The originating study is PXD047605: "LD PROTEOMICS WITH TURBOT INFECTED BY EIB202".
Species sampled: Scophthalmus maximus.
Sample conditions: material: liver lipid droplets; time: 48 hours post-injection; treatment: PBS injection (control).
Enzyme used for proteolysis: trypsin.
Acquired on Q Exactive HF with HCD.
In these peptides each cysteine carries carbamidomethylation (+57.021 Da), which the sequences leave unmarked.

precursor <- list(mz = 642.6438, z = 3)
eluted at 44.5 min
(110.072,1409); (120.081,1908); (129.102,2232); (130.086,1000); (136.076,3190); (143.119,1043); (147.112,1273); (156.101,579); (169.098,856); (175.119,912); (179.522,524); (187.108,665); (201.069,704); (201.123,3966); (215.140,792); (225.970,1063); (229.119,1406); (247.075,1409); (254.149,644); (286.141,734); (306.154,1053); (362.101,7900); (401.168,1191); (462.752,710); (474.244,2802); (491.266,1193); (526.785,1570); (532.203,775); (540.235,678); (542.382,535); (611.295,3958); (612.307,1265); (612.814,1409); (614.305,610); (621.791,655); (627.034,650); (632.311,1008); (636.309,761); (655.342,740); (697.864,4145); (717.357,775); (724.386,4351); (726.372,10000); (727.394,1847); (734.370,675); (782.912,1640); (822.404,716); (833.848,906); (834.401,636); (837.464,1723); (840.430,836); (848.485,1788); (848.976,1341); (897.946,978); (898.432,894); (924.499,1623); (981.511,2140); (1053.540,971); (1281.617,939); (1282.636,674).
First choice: MDDLGLGGDAGSLLHGNAGR
Probability: 0.99
Other contenders: nothing close
PTMs: none | Chemical formula: C78H128N26O29S | Bond coverage: 15 of 19 | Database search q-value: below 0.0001 | Order not shown by the fragments: G8-D9, G16-G19
Fragment matches: 110.072 H immonium, 175.119 y(1), 201.123 int SL, 229.119 int DL, 247.075 b(2), 286.141 int DLG, 306.154 y(6)^2+, 362.101 b(3), 401.168 int DDLG, 462.752 y(9)^2+, 474.244 y(5), 491.266 y(10)^2+, 526.785 y(11)^2+, 532.203 b(5), 611.295 y(6), 612.814 y(13)^2+, 632.311 y(14)-18^2+, 697.864 y(15)^2+, 717.357 y(16)-18^2+, 724.386 y(7), 726.372 y(16)^2+, 782.912 y(17)^2+, 837.464 y(8), 840.430 y(18)^2+, 897.946 y(19)^2+, 924.499 y(9), 981.511 y(10), 1281.617 y(14)